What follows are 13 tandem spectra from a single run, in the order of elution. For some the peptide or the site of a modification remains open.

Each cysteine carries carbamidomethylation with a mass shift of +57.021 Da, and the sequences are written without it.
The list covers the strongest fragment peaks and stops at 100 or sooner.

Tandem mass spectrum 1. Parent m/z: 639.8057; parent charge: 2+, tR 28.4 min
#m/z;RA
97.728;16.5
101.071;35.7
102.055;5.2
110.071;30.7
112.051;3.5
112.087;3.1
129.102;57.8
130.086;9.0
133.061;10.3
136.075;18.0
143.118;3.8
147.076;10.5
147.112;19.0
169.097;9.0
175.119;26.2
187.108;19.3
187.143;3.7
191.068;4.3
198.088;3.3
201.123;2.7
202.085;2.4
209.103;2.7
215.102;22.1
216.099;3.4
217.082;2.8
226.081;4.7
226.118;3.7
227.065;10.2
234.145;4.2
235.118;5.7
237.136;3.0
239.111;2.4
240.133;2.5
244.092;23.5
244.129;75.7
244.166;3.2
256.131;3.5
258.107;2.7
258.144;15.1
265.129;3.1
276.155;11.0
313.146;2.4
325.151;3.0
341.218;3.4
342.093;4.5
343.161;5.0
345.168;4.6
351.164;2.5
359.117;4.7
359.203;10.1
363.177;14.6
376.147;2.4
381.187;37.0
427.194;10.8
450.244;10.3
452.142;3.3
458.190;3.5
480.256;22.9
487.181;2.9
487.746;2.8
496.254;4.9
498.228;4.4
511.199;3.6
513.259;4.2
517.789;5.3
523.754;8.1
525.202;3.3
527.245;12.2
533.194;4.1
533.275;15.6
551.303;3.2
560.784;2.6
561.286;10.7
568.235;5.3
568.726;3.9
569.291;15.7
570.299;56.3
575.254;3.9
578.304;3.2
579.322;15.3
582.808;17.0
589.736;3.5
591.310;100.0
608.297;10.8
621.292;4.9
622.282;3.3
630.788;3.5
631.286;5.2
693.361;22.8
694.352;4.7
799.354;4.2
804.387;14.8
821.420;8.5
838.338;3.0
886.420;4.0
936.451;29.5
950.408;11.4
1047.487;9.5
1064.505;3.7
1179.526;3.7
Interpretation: VDQDQNVVHPQ (very high)
PTMs: none
Chemical formula: C53H83N17O20
Cleavages seen: 10 of 10
Organism: Mus musculus
Neutral mass: 1277.597 Da
Marked peaks: 244.129 (y2), 381.187 (y3), 101.071 (immonium Q), 110.071 (immonium H), 936.451 (y8), 480.256 (y4), 693.361 (y6), 215.102 (b2), 187.108 (a2), 579.322 (y5), 804.387 (y7-NH3), 363.177 (y3-H2O), 147.076 (y1), 450.244 (NVVH internal), 1047.487 (y9-NH3), 821.420 (y7), 523.754 (y9-H2O++), 568.235 (b5-H2O), 631.286 (p-NH3++), 343.161 (b3), 359.117 (DQD internal), 799.354 (b7), 1064.505 (y9), 1179.526 (y10), 226.118 (y2-H2O), 458.190 (b4), 325.151 (b3-H2O)

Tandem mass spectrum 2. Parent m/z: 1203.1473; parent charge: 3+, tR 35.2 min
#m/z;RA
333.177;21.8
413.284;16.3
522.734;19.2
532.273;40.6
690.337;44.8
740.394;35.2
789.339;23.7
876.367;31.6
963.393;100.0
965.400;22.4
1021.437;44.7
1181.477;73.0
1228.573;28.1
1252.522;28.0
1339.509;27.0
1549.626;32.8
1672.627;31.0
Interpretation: KEGGGDSSASSPTEEEQEQGEM[Oxidation]SACSDEGTAQEGK selected as M+2 (high)
PTMs: oxidation on M22
Chemical formula: C137H217N41O69S2
Cleavages seen: 10 of 34
Organism: Mus musculus
Neutral mass: 3606.420 Da (M+2 peak)
Marked peaks: 963.393 (b11), 1181.477 (y11), 690.337 (y7), 1021.437 (y10), 532.273 (y5), 876.367 (b10), 1672.627 (y16), 1252.522 (y12), 789.339 (b9), 333.177 (y3)

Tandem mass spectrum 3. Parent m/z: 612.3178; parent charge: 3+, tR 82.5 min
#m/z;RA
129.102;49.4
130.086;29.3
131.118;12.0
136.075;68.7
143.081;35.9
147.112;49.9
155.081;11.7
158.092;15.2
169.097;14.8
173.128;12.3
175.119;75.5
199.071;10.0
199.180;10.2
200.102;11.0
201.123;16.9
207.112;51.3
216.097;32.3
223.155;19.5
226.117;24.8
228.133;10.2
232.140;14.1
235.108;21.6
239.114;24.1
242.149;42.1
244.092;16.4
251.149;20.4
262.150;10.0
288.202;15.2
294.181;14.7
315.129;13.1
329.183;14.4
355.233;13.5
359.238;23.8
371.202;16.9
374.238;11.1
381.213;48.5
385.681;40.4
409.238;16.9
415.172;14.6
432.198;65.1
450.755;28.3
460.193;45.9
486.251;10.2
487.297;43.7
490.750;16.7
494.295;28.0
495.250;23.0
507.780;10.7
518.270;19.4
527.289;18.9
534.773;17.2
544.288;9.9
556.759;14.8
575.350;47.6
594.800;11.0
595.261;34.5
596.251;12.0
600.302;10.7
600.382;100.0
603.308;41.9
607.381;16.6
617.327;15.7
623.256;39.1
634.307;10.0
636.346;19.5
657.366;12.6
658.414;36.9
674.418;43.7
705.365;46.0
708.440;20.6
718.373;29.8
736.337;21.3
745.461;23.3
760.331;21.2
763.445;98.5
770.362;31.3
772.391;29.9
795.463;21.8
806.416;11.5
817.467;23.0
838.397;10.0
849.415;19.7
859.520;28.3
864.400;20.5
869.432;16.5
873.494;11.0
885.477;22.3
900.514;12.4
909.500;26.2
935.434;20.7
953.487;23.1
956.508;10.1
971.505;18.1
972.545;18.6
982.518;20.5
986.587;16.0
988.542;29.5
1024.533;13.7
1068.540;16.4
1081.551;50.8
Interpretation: unassigned
Neutral mass: 1833.932 Da

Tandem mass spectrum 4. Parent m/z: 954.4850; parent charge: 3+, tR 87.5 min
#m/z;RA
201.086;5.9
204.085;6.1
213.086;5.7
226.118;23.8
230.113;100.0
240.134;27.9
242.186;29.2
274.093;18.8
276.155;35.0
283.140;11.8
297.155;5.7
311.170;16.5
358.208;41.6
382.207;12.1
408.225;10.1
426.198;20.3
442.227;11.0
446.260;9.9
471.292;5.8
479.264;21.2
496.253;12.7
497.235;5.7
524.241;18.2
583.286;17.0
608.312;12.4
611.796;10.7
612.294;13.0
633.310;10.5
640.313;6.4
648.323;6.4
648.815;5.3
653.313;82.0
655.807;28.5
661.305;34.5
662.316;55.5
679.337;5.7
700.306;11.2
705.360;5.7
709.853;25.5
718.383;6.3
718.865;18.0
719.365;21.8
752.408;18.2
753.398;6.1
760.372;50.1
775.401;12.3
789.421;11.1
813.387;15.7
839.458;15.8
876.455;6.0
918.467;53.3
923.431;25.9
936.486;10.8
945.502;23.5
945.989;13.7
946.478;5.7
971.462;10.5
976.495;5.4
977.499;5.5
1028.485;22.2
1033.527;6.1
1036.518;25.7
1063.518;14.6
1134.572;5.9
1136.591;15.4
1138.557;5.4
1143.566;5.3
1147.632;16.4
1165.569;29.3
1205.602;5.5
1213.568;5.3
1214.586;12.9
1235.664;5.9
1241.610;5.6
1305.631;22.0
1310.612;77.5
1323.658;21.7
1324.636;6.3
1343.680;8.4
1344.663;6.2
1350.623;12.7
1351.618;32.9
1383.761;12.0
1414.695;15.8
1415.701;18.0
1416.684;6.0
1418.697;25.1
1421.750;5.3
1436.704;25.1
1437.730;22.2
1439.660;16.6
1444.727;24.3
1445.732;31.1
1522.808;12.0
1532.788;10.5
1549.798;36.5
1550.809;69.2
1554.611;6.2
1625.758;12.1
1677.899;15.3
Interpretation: LRPAEGQPSSLVSVEPGQGGTITTCYR selected as M+1 (high)
PTMs: only the fixed ones
Chemical formula: C121H198N36O42S
Cleavages seen: 12 of 26
Organism: Mus musculus
Neutral mass: 2860.433 Da (M+1 peak)
Marked peaks: 1310.612 (y12), 1550.809 (b15), 918.467 (b9-H2O), 655.807 (y12++), 945.502 (b19++), 1028.485 (y9), 752.408 (b7), 1439.660 (y13), 813.387 (y6), 1136.591 (b11), 1625.758 (y15), 1522.808 (a15), 283.140 (GQP internal), 700.306 (y5), 936.486 (b9), 971.462 (y8), 1532.788 (b15-H2O), 1343.680 (b26++), 1235.664 (b12), 1138.557 (y22-H2O++), 1421.750 (b14), 1213.568 (y11)

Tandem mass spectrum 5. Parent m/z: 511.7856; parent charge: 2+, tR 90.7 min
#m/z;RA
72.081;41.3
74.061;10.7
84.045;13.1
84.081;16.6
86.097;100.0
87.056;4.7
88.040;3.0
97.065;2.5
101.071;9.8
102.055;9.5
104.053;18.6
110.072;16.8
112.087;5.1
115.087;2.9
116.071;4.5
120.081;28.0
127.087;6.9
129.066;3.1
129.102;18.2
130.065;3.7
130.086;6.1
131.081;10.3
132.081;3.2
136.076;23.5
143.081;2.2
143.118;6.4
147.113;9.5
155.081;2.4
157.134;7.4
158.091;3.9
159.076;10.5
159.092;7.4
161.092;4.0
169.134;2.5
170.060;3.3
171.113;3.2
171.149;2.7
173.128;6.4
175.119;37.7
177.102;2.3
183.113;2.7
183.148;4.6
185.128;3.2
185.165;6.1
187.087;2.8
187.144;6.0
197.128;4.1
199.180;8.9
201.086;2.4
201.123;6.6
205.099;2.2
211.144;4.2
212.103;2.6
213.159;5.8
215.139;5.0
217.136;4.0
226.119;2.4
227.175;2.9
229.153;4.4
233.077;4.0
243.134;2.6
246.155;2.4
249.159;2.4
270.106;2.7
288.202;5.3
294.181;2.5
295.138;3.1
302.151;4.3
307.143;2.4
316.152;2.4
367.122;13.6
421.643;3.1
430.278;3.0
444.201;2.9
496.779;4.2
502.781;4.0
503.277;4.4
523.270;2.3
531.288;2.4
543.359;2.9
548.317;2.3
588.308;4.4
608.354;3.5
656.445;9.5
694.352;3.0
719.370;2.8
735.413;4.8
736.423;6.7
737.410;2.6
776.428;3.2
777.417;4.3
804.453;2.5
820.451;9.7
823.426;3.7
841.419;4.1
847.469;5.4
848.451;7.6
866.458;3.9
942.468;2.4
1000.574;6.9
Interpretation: SAADIIALAR with a sodium ion in place of a proton (+21.982 Da); the site is not settled (high)
Organism: Mus musculus
Neutral mass: 1021.557 Da
Marked peaks: 86.097 (immonium L/I), 175.119 (y1), 367.122 (b4), 159.076 (b2), 131.081 (a2), 820.451 (a9), 656.445 (y6), 848.451 (b9), 847.469 (y8-NH3), 112.087 (immonium R-NH3), 777.417 (b8), 502.781 (p-H2O++), 158.091 (y1-NH3), 776.428 (y7-NH3), 430.278 (y4), 543.359 (y5), 212.103 (b3-H2O), 246.155 (y2)

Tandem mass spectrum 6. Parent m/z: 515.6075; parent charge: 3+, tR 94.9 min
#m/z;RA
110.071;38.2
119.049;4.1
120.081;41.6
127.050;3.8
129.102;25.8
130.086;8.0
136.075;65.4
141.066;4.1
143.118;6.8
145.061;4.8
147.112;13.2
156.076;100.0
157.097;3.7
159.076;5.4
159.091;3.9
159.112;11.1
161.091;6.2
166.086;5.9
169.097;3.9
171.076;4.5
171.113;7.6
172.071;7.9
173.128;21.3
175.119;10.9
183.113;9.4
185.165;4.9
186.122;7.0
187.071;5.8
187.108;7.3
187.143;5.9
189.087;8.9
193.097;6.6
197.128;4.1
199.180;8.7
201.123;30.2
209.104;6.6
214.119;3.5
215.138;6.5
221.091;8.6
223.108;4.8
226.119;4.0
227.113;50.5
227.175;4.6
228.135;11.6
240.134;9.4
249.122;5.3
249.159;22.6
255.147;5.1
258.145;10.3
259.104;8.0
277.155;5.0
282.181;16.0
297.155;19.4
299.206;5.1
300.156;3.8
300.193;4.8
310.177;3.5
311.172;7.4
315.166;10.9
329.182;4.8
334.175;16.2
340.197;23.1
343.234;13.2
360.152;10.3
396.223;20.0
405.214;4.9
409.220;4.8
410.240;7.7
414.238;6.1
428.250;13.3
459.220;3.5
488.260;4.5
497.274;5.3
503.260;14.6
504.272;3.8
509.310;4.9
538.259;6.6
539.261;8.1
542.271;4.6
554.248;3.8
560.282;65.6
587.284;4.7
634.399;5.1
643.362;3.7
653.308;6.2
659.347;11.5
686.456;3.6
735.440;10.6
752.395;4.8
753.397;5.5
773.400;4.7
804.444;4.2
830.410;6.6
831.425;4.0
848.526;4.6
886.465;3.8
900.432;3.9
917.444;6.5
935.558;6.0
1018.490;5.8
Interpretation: ISVAGVTSGNVGYLAH (very high)
PTMs: none
Chemical formula: C68H109N19O22
Cleavages seen: 13 of 15
Organism: Mus musculus
Neutral mass: 1543.801 Da
Marked peaks: 156.076 (y1), 560.282 (y5), 136.075 (immonium Y), 227.113 (y2), 110.071 (immonium H), 201.123 (b2), 129.102 (GV-CO internal), 340.197 (y3), 249.159 (YL-CO internal), 173.128 (a2), 334.175 (GYL internal), 282.181 (b3-H2O), 503.260 (y4), 428.250 (b5), 228.135 (VAG internal), 659.347 (y6), 159.112 (SV-CO internal), 315.166 (SVAG internal), 258.145 (SVA internal), 360.152 (TSGN internal), 183.113 (b2-H2O), 240.134 (SVA-H2O internal), 189.087 (TS internal), 221.091 (GY internal), 259.104 (SGN internal), 172.071 (GN internal), 410.240 (b5-H2O), 171.113 (VA internal), 187.108 (SV internal), 186.122 (NV-CO internal), 143.118 (VA-CO internal), 209.104 (y2-H2O), 193.097 (GY-CO internal), 830.410 (y8), 917.444 (y9), 161.091 (TS-CO internal), 1018.490 (y10), 277.155 (YL internal), 405.214 (GYLA internal), 509.310 (b6-H2O), 329.182 (AGVT internal), 300.193 (b3), 145.061 (SG internal), 773.400 (y7), 171.076 (TS-H2O internal), 169.097 (SV-H2O internal), 886.465 (b10), 127.050 (SG-H2O internal), 157.097 (GV internal), 214.119 (NV internal)

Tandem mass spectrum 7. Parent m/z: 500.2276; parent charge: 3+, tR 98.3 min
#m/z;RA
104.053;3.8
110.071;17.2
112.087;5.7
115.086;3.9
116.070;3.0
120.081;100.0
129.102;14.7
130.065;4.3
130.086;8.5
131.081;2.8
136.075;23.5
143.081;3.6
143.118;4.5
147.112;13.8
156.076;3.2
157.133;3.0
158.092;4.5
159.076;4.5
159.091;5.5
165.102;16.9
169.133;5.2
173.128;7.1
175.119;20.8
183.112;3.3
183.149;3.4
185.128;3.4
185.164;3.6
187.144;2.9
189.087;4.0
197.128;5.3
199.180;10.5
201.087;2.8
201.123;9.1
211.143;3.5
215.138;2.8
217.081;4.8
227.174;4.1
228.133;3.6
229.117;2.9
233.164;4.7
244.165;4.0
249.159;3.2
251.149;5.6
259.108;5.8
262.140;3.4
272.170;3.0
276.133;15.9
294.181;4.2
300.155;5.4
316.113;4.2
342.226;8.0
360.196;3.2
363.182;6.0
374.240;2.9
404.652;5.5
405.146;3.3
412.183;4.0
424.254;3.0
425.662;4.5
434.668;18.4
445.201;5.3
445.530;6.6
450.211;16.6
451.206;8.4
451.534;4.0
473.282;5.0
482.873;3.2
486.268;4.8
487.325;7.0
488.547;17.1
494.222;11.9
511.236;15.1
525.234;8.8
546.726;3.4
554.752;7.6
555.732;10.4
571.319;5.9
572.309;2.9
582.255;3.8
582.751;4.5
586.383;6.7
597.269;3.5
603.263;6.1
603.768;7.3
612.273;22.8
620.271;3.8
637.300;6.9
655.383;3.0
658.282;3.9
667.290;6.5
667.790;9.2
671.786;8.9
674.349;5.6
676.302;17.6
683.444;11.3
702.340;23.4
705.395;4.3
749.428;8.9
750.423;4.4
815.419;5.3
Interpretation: FQILEGPPESMGR and a calcium ion in place of two protons (+37.947 Da), position not fixed by the fragments (high)
Organism: Mus musculus
Neutral mass: 1497.661 Da
Marked peaks: 120.081 (immonium F), 612.273 (y11++), 175.119 (y1), 676.302 (y6), 450.211 (y4), 276.133 (b2), 494.222 (p-H2O+++), 555.732 (y10++), 667.790 (y12-NH3++), 451.206 (y12+++), 603.768 (y11-H2O++ isotope), 667.290 (y12-H2O++), 603.263 (y11-H2O++), 363.182 (y3), 259.108 (b2-NH3), 112.087 (immonium R-NH3), 158.092 (y1-NH3), 104.053 (immonium M), 546.726 (y10-H2O++), 405.146 (ESMG internal)

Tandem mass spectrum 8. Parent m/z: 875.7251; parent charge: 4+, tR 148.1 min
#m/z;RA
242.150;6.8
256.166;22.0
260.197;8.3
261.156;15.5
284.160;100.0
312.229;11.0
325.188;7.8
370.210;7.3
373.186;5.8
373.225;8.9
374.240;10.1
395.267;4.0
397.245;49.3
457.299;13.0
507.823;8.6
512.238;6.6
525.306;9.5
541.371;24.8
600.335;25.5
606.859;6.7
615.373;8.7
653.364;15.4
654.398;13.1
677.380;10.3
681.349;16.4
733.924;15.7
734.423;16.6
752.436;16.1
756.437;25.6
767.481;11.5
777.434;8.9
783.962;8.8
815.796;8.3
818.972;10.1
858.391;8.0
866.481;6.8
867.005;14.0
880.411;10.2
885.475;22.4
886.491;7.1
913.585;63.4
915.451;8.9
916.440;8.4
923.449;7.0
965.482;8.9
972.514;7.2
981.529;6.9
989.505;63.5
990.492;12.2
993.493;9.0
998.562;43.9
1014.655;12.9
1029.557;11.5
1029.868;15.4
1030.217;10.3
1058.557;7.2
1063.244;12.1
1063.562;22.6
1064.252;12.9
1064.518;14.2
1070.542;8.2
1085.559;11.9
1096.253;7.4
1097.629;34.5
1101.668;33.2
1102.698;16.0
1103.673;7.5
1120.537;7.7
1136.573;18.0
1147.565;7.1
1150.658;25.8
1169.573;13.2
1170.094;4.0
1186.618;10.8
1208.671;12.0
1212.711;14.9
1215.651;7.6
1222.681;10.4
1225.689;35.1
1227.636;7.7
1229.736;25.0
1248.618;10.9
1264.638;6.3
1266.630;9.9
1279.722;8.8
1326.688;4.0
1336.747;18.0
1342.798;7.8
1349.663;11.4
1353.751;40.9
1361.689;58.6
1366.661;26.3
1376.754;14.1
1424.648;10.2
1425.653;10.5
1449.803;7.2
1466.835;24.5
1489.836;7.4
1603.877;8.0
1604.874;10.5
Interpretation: IVVTGN[Deamidated]NEDISFSRPADLDLIQSTPFKPLALK (very low) / IVVTGNNEDISFSRPADLDLIQSTPFKPLALK selected as M+1 (very low) / IVVTGNN[Deamidated]EDISFSRPADLDLIQSTPFKPLALK (very low)
Organism: Mus musculus
Neutral mass: 3498.871 Da
Marked peaks, taking the likeliest candidate: 913.585 (y8), 1101.668 (y10), 1229.736 (y11), 541.371 (y5), 1063.562 (y29+++), 1336.747 (y24++), 681.349 (b7-H2O), 1029.868 (y28+++), 1212.711 (y11-NH3), 654.398 (PFKPLA internal), 457.299 (y8++), 312.229 (b3), 1222.681 (y22++), 373.225 (PFK internal), 965.482 (b18++), 615.373 (y11++), 507.823 (y9++), 260.197 (y2), 1070.542 (b20-H2O++), 1342.798 (y12), 972.514 (y26+++), 606.859 (y11-NH3++), 512.238 (PADLD internal), 395.267 (b4-H2O)

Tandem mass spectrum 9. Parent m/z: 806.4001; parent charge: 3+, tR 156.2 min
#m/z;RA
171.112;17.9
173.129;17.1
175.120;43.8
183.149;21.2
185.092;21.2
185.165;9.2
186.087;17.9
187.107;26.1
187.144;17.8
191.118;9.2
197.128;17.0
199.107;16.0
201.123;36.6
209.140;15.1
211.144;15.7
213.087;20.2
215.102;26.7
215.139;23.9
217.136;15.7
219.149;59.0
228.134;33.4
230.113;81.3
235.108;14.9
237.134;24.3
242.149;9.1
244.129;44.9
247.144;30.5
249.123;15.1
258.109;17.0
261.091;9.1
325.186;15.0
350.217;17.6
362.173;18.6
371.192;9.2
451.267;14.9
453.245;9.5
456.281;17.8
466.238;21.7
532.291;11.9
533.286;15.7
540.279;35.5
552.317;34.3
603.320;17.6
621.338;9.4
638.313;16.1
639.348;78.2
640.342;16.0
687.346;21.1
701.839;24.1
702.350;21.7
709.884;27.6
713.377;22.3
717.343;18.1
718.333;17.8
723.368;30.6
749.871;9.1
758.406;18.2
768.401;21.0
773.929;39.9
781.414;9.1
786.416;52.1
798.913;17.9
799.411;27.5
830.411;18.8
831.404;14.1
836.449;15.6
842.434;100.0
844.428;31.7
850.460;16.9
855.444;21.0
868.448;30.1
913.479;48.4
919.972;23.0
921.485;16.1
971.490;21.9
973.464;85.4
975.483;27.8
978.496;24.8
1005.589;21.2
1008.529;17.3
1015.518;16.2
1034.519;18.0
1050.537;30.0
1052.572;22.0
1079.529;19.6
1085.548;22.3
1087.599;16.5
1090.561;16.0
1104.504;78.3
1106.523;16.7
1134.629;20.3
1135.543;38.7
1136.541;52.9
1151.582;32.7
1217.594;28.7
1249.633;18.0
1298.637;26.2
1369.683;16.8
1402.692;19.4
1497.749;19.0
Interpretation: KDVLQEMEMLNAFSTTIHVPN (very high)
PTMs: none
Chemical formula: C105H169N27O34S2
Cleavages seen: 12 of 20
Organism: Mus musculus
Neutral mass: 2416.178 Da
Marked peaks: 973.464 (b8), 230.113 (y2), 1104.504 (b9), 1136.541 (y20-NH3++), 244.129 (b2), 844.428 (b7), 868.448 (y8), 1217.594 (b10), 701.839 (b12++), 713.377 (b6), 1085.548 (b19-H2O++), 466.238 (y4), 213.087 (y2-NH3), 456.281 (b4), 350.217 (IHV internal), 1015.518 (y9), 325.186 (b3-H2O), 451.267 (TIHV internal), 453.245 (TTIH internal), 371.192 (LQE internal), 781.414 (y7)

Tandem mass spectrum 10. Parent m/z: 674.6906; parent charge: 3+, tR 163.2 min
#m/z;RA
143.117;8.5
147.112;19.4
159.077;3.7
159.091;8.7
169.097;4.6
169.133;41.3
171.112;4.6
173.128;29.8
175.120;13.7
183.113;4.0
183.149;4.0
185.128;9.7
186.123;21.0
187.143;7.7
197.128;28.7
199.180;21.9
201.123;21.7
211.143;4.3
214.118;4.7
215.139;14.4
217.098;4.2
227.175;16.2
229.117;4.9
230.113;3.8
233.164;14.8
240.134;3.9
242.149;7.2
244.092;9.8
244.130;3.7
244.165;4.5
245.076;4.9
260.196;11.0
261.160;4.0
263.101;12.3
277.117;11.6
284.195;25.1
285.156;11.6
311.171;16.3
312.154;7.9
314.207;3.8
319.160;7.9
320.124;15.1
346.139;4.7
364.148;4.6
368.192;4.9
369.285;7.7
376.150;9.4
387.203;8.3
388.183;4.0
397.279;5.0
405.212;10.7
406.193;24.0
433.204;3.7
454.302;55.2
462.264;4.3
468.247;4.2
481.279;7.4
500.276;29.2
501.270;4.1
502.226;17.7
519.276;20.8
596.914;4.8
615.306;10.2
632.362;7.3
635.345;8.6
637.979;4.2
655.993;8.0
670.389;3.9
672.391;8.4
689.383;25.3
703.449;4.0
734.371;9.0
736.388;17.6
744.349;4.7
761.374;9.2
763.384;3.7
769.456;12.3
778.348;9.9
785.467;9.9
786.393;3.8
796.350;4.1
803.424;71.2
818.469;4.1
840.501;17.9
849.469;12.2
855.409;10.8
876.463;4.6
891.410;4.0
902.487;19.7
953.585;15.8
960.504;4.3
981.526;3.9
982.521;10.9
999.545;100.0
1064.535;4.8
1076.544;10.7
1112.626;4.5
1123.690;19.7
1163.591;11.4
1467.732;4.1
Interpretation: FDGIFESLLPVNGLLSGDK selected as M+1 (very high)
PTMs: none
Chemical formula: C93H145N21O29
Cleavages seen: 14 of 18
Organism: Mus musculus
Neutral mass: 2021.050 Da (M+1 peak)
Marked peaks: 999.545 (y10), 803.424 (y8), 500.276 (y10++), 689.383 (y7), 284.195 (GLL internal), 406.193 (y4), 519.276 (y5), 902.487 (y9), 147.112 (y1), 311.171 (PVN internal), 320.124 (b3), 263.101 (b2), 285.156 (NGL internal), 982.521 (y10-NH3), 405.212 (a4), 319.160 (y3), 481.279 (PVNGL internal), 632.362 (y6), 368.192 (PVNG internal), 346.139 (FES-H2O internal), 364.148 (FES internal), 1112.626 (y11), 501.270 (y5-H2O), 796.350 (b7), 388.183 (y4-H2O), 981.526 (y10-H2O), 786.393 (y8-NH3), 314.207 (SLL internal), 244.130 (y2-H2O), 433.204 (b4)

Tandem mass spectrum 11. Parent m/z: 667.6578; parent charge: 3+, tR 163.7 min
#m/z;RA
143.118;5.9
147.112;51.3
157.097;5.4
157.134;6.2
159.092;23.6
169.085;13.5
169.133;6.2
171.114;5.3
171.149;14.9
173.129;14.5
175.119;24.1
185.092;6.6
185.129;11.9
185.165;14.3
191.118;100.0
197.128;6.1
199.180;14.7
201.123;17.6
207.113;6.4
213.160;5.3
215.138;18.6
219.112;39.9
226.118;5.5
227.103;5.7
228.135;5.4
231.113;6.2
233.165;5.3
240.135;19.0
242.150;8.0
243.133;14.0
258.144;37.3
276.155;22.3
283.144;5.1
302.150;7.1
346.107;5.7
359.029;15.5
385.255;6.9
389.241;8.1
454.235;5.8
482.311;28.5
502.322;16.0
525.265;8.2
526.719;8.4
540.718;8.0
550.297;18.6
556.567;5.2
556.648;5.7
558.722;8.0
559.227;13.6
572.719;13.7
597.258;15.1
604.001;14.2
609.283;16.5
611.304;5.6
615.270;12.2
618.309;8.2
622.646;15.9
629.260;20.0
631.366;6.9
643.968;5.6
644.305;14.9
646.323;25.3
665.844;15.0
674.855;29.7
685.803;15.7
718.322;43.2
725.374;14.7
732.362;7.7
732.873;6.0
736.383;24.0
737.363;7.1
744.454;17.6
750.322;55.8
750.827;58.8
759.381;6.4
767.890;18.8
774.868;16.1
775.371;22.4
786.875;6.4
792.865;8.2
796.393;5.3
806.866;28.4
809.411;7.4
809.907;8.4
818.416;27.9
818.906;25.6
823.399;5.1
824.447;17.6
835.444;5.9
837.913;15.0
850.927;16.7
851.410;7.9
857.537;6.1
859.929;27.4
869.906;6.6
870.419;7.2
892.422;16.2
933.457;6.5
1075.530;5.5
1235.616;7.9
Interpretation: AFM[Oxidation]TADLPNELIELLEK, carrying a calcium ion in place of two protons (+37.947 Da) at an undetermined site (high)
Neutral mass: 1999.952 Da
Marked peaks: 191.118 (a2), 147.112 (y1), 219.112 (b2), 258.144 (y2-H2O), 674.855 (y11++), 818.416 (y14++), 646.323 (p-CH4SO+++), 276.155 (y2), 767.890 (y13++), 744.454 (y6), 502.322 (y4), 665.844 (y11-H2O++), 809.907 (y14-NH3++), 618.309 (y10++), 389.241 (y3), 1235.616 (y10), 732.362 (y12++), 809.411 (y14-H2O++), 302.150 (b3-CH4SO), 631.366 (y5), 759.381 (y13-NH3++), 857.537 (y7)

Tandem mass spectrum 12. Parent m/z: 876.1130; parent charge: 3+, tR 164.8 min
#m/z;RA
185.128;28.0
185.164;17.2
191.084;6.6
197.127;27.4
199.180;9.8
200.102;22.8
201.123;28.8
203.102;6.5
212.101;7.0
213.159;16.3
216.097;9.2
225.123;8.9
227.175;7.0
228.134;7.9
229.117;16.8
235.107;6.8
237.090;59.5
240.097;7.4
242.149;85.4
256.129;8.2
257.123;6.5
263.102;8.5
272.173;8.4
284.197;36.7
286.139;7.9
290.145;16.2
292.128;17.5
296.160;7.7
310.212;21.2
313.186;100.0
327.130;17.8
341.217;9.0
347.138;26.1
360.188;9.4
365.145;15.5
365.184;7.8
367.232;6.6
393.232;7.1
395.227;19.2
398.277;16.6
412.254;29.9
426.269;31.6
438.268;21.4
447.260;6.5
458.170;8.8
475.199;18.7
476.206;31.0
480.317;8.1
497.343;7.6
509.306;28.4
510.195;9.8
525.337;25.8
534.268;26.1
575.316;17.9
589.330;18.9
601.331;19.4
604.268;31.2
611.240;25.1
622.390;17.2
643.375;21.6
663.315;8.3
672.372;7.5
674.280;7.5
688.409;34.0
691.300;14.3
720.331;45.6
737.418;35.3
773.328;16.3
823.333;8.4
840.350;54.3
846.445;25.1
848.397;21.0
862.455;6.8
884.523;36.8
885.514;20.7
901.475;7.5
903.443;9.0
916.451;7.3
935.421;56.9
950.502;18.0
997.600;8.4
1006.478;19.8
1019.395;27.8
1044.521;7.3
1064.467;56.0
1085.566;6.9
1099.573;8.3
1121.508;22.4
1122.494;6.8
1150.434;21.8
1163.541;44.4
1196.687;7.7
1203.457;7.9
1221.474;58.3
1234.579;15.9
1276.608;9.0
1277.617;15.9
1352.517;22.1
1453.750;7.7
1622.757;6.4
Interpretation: LQALVYPVLQALDFNTPSYQQSM (very high)
PTMs: none
Chemical formula: C120H184N28O36S
Cleavages seen: 11 of 22
Organism: Mus musculus
Neutral mass: 2625.317 Da
Marked peaks: 313.186 (b3), 242.149 (b2), 237.090 (y2), 840.350 (y7), 884.523 (b8), 284.197 (ALV internal), 688.409 (b6), 426.269 (b4), 604.268 (PSYQQ internal), 412.254 (QALV internal), 509.306 (PVLQA internal), 347.138 (y3-H2O), 525.337 (b5), 438.268 (PVLQ internal), 310.212 (PVL internal), 475.199 (y4-H2O), 622.390 (PVLQAL internal), 398.277 (a4), 365.145 (y3), 691.300 (PSYQQS internal), 360.188 (VYP internal), 341.217 (VLQ internal), 225.123 (b2-NH3), 997.600 (b9), 823.333 (y7-NH3), 286.139 (TPS internal), 1196.687 (b11), 296.160 (b3-NH3), 497.343 (a5), 447.260 (ALVY internal)

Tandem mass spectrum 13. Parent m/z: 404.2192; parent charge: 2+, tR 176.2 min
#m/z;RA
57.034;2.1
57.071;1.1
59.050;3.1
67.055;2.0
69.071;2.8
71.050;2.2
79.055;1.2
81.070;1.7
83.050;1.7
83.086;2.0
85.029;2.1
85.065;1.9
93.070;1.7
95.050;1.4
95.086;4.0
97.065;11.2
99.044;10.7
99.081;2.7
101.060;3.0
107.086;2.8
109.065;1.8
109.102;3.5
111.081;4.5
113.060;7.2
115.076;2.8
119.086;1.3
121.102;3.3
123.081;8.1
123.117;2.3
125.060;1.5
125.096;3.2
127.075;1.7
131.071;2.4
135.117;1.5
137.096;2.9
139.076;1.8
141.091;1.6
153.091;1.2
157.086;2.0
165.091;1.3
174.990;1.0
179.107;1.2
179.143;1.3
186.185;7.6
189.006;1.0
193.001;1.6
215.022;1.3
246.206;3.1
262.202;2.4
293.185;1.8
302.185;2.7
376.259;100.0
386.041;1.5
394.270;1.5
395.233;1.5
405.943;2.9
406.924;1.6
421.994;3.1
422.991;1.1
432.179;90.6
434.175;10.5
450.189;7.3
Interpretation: none found
Neutral mass: 806.424 Da

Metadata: The sample is from Mus musculus. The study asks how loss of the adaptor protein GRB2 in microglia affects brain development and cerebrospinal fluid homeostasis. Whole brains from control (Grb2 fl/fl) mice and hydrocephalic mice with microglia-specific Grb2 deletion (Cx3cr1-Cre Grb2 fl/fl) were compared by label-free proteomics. Conditions of this sample: material: whole brain; genotype: microglia-specific Grb2 knockout (Cx3cr1-Cre Grb2 fl/fl); health: hydrocephalus. The digestion used trypsin. Instrument: Q Exactive Plus; fragmentation: HCD.